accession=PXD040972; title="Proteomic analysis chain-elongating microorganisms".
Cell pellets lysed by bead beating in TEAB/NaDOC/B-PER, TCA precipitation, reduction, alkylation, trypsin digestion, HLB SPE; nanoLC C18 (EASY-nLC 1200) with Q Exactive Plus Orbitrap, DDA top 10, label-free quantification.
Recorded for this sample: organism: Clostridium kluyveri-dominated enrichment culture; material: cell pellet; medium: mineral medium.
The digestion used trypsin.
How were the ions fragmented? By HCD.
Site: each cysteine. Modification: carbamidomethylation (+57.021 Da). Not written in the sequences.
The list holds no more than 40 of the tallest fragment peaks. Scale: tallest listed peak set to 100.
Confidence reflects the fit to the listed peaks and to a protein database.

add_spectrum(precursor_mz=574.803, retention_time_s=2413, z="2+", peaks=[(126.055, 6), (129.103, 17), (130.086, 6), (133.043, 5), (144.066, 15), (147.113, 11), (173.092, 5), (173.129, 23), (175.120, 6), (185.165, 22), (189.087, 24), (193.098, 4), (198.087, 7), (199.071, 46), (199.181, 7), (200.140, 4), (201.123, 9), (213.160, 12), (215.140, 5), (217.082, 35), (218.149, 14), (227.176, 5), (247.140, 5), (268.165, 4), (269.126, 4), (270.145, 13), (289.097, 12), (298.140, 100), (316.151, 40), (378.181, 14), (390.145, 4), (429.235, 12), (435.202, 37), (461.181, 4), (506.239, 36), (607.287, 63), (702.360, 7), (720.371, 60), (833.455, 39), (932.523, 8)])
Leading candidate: DTVILTAGCAK
Confidence: confident
Mods: only the fixed ones
Calculated monoisotopic mass: 1147.5907 Da
Matched intensity: 88%
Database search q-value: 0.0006
Measured neutral mass: 1147.591 Da
Order not fixed by the main ion series: D1-T2
Identified fragments:
| m/z | ion |
|---|---|
| 147.113 | y1 |
| 218.149 | y2 |
| 378.181 | y3 |
| 435.202 | y4 |
| 506.239 | y5 |
| 607.287 | y6 |
| 720.371 | y7 |
| 833.455 | y8 |
| 932.523 | y9 |
| 217.082 | b2 |
| 316.151 | b3 |
| 429.235 | b4 |
| 129.103 | y1-H2O |
| 130.086 | y1-NH3 |
| 200.140 | y2-H2O |
| 201.123 | y2-NH3 |
| 702.360 | y7-H2O |
| 199.071 | b2-H2O |
| 298.140 | b3-H2O |
| 189.087 | a2 |
| 173.092 | int. TA |
| 185.165 | int. VI-CO |
| 199.181 | int. IL-CO |
| 213.160 | int. VI |
| 215.140 | int. LT |
| 227.176 | int. IL |
| 289.097 | int. AGC |
| 390.145 | int. TAGC |
| 133.043 | immonium C(cam) |